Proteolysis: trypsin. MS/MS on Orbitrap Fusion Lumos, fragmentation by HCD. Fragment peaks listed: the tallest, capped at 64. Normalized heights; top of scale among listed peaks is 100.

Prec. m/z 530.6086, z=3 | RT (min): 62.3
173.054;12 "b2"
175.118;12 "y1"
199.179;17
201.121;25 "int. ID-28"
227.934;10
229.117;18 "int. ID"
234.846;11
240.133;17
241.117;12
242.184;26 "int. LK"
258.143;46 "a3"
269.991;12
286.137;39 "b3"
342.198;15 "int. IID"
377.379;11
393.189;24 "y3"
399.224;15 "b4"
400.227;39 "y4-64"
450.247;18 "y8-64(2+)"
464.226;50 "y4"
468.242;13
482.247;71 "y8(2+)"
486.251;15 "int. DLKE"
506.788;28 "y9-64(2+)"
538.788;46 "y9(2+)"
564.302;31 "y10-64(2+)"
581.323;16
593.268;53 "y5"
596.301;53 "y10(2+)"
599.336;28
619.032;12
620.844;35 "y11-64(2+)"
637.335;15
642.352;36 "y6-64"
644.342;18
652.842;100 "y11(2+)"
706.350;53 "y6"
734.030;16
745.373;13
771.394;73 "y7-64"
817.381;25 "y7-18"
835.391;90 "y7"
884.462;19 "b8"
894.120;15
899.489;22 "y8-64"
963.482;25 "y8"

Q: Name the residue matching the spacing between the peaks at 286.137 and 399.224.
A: The interval measures 113.087 and matches leucine or isoleucine (L/I), residue mass 113.084.

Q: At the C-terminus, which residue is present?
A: R = arginine.

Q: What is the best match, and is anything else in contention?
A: N(deam)GIIDLKELEAAM(ox)R
Probability: 98%

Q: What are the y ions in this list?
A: y1, y3, y4, y5, y6, y7, y8, y9, y10 and y11.

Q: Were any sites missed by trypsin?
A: It contains 1, located after K7.

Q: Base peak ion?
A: The ion at m/z 652.842 is y11(2+), corresponding to the last 11 residues (IDLKELEAAMR), charge 2+.